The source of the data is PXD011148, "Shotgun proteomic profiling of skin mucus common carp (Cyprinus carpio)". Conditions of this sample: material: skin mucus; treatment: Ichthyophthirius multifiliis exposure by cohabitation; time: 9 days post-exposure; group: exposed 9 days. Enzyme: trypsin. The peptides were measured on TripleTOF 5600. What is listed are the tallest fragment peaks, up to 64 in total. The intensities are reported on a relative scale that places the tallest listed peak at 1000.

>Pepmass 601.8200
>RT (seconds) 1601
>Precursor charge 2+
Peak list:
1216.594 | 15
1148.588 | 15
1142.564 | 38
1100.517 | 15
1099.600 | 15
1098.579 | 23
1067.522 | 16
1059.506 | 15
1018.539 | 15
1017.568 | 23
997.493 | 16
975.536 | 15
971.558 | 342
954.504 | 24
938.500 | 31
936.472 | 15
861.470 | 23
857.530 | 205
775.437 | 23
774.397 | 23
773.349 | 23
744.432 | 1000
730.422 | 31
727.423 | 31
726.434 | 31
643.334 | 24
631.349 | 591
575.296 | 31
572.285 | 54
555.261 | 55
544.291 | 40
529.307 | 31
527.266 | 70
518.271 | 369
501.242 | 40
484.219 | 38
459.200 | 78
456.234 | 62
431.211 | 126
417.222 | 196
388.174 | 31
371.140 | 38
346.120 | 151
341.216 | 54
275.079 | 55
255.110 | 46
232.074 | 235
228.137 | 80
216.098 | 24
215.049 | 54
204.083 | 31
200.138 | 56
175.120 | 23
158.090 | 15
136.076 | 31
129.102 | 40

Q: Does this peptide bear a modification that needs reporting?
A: Yes, namely carbamidomethylation on C2.

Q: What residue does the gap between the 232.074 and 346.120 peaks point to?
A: Observed 114.046, residue mass 114.043, matched to asparagine (N).

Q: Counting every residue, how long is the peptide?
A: 11 residues in total.

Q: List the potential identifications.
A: AC(cam)NILITGANR (0.99)

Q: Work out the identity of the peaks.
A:
ion	m/z
y7	744.432
y6	631.349
y5	518.271
y9	971.558
b2	232.074
y8	857.530
y4	417.222
b3	346.120
b4	459.200
int C(cam)N	275.079
b5-NH3	555.261
b5	572.285
int NIL	341.216
a5	544.291
y5-NH3	501.242
a2	204.083
y7-H2O	726.434
y7-NH3	727.423
y1	175.120
y1-NH3	158.090

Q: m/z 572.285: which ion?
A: The ion at m/z 572.285 is b5, corresponding to the first 5 residues (ACNIL), charge 1+.